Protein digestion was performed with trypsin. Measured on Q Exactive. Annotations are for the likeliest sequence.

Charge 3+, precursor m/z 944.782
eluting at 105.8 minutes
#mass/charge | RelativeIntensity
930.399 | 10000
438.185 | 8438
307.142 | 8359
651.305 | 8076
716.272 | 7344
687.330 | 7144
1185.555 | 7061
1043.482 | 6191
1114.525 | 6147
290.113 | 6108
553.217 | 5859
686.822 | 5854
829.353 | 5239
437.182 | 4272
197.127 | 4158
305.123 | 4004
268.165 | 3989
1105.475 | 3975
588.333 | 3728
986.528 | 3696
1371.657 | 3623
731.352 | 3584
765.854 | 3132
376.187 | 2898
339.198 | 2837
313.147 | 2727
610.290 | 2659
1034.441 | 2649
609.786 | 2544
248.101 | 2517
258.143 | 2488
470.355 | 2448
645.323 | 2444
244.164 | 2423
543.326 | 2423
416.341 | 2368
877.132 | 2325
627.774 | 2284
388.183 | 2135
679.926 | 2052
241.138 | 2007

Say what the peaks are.
y2 (307.142) | y3 (438.185) | y4 (553.217) | y5 (716.272) | y6 (829.353) | y7 (930.399) | y8 (1043.482) | y9 (1114.525) | y10 (1185.555) | y12 (1371.657) | b4 (388.183) | b7 (645.323) | b10 (1034.441) | b11 (1105.475) | y2-17 (290.113) | int. TGV (258.143)

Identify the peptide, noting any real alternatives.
{"TTGQTGVEMEALTAASVAALTIYDMC[Carbamidomethyl]K": 0.99}

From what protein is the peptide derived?
Cyclic pyranopterin monophosphate synthase (moaC, A0A0K2GAF4), residues 110 to 136.

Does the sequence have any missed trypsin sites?
Zero missed sites.

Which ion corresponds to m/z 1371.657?
Peak at m/z 1371.657, assigned y12: the last 12 residues (SVAALTIYDMCK), charge 1+.